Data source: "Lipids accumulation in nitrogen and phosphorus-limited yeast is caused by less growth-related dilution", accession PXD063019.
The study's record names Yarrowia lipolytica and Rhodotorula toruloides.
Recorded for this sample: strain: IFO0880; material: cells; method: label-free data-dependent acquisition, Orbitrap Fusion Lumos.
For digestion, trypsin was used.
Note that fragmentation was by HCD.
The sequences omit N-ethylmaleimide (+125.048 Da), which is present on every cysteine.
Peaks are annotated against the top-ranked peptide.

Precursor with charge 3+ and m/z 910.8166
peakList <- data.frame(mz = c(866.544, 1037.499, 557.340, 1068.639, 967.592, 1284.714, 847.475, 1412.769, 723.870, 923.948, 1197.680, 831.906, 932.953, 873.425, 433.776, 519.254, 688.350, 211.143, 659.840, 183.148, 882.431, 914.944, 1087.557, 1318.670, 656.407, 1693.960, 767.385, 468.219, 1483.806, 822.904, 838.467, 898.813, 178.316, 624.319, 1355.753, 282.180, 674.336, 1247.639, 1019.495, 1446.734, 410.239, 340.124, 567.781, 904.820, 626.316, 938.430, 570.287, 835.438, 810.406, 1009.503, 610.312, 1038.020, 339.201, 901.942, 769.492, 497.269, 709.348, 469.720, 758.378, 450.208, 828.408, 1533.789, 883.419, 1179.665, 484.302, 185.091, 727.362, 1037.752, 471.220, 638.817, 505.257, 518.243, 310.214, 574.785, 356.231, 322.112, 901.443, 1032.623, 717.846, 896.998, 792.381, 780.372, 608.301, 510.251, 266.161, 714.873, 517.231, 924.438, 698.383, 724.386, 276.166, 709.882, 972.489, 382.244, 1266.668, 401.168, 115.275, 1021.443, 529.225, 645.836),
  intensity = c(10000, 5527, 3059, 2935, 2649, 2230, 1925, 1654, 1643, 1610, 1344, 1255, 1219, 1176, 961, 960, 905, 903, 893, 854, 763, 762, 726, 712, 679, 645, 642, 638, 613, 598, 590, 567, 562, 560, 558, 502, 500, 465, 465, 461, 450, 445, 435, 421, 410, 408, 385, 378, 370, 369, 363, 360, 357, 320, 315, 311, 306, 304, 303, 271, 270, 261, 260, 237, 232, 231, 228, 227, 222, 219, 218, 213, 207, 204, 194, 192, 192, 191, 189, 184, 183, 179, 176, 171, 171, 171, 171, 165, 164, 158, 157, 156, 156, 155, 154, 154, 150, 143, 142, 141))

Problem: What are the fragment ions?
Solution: {"276.166": "y2", "557.340": "y5", "656.407": "y6", "769.492": "y7", "866.544": "y8", "433.776": "y8++", "967.592": "y9", "484.302": "y9++", "1068.639": "y10", "1197.680": "y11", "1284.714": "y12", "1355.753": "y13", "1412.769": "y14", "1483.806": "y15", "1693.960": "y17", "847.475": "y17++", "340.124": "b3", "468.219": "b4", "938.430": "b9", "469.720": "b9++", "1037.499": "b10", "519.254": "b10++", "567.781": "b11++", "1247.639": "b12", "624.319": "b12++", "1318.670": "b13", "659.840": "b13++", "688.350": "b14++", "1446.734": "b15", "723.870": "b15++", "767.385": "b16++", "831.906": "b17++", "882.431": "b18++", "932.953": "b19++", "1038.020": "b21++", "1087.557": "b22++", "1179.665": "y11-H2O", "698.383": "y14-NH3++", "838.467": "y17-H2O++", "322.112": "b3-H2O", "450.208": "b4-H2O", "1019.495": "b10-H2O", "510.251": "b10-H2O++", "758.378": "b16-H2O++", "822.904": "b17-H2O++", "873.425": "b18-H2O++", "923.948": "b19-H2O++", "924.438": "b19-NH3++", "1009.503": "a10", "904.820": "precursor-H2O+++", "183.148": "internal PL-CO", "185.091": "internal PS", "211.143": "internal PL", "266.161": "internal HK", "282.180": "internal PLA", "310.214": "internal VPL", "339.201": "internal PLAG", "410.239": "internal PLAGA", "471.220": "internal PSQSA", "497.269": "internal PLAGAS", "570.287": "internal PSQSAV"}

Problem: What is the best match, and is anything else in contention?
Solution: SDHKPSQSAVPLAGASETTPIVPLATR (0.99)

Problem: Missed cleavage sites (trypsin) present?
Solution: Missed sites: 0.